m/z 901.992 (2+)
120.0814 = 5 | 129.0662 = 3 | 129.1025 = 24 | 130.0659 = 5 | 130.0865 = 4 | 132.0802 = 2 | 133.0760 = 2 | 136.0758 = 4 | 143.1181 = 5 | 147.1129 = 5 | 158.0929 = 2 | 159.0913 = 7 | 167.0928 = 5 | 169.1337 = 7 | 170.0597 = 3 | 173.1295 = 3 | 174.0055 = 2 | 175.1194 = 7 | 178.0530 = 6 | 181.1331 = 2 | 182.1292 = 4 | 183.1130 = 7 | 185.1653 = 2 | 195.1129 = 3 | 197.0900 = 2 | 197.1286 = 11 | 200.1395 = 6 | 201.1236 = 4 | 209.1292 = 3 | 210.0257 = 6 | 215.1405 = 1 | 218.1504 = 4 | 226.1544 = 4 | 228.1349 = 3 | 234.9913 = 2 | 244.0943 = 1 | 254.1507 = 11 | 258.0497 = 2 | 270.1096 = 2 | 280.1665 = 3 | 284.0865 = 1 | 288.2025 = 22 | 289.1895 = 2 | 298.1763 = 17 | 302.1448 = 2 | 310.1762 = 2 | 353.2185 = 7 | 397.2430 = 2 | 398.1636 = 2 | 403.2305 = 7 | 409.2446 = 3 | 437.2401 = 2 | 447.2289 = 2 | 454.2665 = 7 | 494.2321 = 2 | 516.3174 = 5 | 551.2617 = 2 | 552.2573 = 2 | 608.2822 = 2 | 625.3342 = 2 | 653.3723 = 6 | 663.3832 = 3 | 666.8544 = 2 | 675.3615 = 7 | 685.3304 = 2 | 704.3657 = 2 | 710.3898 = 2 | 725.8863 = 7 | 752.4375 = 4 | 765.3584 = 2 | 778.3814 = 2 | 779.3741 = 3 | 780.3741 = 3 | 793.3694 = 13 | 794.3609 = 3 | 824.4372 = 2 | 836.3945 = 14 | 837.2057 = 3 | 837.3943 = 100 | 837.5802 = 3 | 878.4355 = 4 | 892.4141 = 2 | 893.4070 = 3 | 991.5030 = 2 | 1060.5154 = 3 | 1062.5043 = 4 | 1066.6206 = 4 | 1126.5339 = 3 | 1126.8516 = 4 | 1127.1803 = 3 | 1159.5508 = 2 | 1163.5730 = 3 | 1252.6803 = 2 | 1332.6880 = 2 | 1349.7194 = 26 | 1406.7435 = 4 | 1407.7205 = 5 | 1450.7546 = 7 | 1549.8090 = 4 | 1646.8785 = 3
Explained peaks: a1 (129.1025) | y1-17 (158.0929) | y1 (175.1194) | a2 (226.1544) | b2 (254.1507) | internal PVT-18 (280.1665) | y2 (288.2025) | internal PVT (298.1763) | b3 (353.2185) | y3 (403.2305) | b4 (454.2665) | y4 (516.3174) | y5 (653.3723) | y12-17(2+) (666.8544) | y12(2+) (675.3615) | y13(2+) (725.8863) | y6 (752.4375) | y11 (1252.6803) | y12-17 (1332.6880) | y12 (1349.7194) | y13 (1450.7546) | y15 (1646.8785)
Putative IDs:
  [Carbamidomethyl]-VPVTPADNSLVHLDLR (0.90)
Modifications: carbamidomethylation on the N-terminus
Calculated monoisotopic mass: 1801.9686 Da
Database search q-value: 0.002
Protein: Major capsid protein (A0A8A6RLW5)
Residues: 255-270
Measured neutral mass: 1801.969 Da
Order not fixed by the main ion series: A6-L10

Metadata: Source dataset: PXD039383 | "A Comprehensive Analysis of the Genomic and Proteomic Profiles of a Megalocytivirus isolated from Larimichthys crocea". The sample comes from Megalocytivirus sp. Proteolytic enzyme: trypsin. The fragmentation method was HCD, and the measurements were made on Q Exactive HF.